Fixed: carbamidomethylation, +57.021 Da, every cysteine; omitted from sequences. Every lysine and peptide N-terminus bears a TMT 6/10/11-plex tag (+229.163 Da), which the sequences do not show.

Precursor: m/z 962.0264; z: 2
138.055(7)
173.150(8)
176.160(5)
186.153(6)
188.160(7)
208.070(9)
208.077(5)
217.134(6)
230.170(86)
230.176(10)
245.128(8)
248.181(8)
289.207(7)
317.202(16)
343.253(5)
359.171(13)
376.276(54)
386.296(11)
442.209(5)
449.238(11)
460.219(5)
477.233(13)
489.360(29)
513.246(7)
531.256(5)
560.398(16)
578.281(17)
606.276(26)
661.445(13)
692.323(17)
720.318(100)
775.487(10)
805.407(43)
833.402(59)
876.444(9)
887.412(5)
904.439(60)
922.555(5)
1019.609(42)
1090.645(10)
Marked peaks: 376.276 y1 +K, 489.360 y2 +L, 560.398 y3 +A, 661.445 y4 +T, 775.487 y5 +N, 922.555 y6 +F, 1019.609 y7 +P, 1090.645 y8 +A, 317.202 b1 +S, 477.233 b2 +C, 606.276 b3 +E, 720.318 b4 +N, 833.402 b5 +L, 904.439 b6 +A, 887.412 b6-NH3, 289.207 a1, 449.238 a2, 578.281 a3, 692.323 a4, 805.407 a5, 876.444 a6, 217.134 int PF-CO, 245.128 int PF, 359.171 int PFN, 460.219 int PFNT, 531.256 int PFNTA, 230.170 cleaved tag
Matches:
1. SCENLAPFNTALK [0.99]
Mass error: +2.3 ppm; Bond coverage: 12 of 12; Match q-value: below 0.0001; Taxon: Homo sapiens; Precursor neutral mass: 1922.038 Da; Stretches of unproven order: none

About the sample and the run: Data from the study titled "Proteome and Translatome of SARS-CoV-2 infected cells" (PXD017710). The sample originates from Homo sapiens. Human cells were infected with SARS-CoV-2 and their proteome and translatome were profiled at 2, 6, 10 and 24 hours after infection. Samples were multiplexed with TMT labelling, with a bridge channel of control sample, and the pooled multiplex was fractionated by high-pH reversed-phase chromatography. Experimental condition: run type: fraction series; material: cells; fraction: 6. Digestion of the proteins employed trypsin. The spectra come from Q Exactive HF, and fragmentation was by HCD.